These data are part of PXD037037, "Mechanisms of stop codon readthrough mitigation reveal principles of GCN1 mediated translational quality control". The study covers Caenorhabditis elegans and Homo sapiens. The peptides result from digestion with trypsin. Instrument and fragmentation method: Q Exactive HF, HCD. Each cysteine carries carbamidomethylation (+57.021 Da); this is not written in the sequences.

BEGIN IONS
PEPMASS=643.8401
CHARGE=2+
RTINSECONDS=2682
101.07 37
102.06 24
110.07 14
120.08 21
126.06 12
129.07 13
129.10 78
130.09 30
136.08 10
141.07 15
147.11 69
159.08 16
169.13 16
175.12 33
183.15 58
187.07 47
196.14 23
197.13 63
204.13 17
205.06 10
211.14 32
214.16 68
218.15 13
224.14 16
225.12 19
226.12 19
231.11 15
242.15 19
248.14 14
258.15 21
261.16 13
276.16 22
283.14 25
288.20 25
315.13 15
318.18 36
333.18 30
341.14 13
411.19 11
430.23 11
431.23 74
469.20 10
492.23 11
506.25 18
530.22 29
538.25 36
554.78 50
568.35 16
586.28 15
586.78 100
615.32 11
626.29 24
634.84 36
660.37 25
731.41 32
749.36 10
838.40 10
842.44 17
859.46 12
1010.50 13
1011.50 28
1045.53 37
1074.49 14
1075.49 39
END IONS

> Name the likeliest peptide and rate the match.
QLGEQATQLGNK - 99%

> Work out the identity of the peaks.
[(101.07, "a1"), (102.06, "Imm-E"), (129.10, "y1-H2O"), (130.09, "y1-NH3"), (147.11, "y1"), (214.16, "a2"), (224.14, "b2-H2O"), (225.12, "b2-NH3"), (242.15, "b2"), (261.16, "y2"), (315.13, "int(GEQ)"), (318.18, "y3"), (411.19, "b4-NH3"), (430.23, "y8^2+"), (634.84, "prec-H2O^2+"), (660.37, "y6"), (731.41, "y7"), (838.40, "b8-H2O"), (842.44, "y8-NH3"), (859.46, "y8"), (1045.53, "y10")]

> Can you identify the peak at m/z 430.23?
m/z 430.23 is labelled y8^2+, which refers to the last 8 residues (QATQLGNK), charge 2+.